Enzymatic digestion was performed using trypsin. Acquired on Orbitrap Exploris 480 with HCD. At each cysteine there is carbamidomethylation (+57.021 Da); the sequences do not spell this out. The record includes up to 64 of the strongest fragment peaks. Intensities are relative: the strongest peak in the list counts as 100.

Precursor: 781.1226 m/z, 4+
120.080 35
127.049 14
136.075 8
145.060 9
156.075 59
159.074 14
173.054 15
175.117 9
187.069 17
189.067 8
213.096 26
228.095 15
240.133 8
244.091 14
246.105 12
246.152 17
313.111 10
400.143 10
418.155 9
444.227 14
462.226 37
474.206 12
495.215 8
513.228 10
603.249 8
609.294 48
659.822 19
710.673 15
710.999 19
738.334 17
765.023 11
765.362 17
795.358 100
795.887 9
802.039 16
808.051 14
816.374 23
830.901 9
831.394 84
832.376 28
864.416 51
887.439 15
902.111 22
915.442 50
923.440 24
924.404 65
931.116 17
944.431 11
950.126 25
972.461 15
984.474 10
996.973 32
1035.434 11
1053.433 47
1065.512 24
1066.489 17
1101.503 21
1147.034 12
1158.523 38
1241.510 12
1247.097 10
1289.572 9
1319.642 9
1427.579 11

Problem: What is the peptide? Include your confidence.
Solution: GDTGSLVAQYHFGQAGVDSLRPYVEGGFGH
Match confidence: 99%

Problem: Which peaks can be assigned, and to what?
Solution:
120.08: immonium F
136.08: immonium Y
145.06: a2
156.08: y1
159.07: TG internal
173.05: b2
187.07: EG internal
213.10: y2
244.09: EGG internal
246.11: a3
313.11: b4-H2O
400.14: b5-H2O
418.16: b5
474.21: y5
513.23: b6-H2O
603.25: y6
659.82: y12 2+
710.67: y20 3+
765.02: y21 3+
765.36: y21 3+ iso1
795.36: b16 2+
830.90: y16 2+
831.39: y23 3+
864.42: y24 3+
902.11: y25 3+
923.44: y18 2+
931.12: y26 3+
944.43: y9-H2O
950.13: y27 3+
996.97: y19 2+
1065.51: y20 2+
1101.50: y10-NH3
1147.03: y21 2+

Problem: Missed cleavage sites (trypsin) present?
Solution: There are none.

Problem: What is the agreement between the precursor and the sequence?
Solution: The calculated value is m/z 781.1245, and the resulting error is -2.5 ppm.

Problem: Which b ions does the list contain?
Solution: b2, b5 and b16.

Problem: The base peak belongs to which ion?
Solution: That peak, m/z 795.358, is b16 2+: the first 16 residues (GDTGSLVAQYHFGQAG), charge 2+.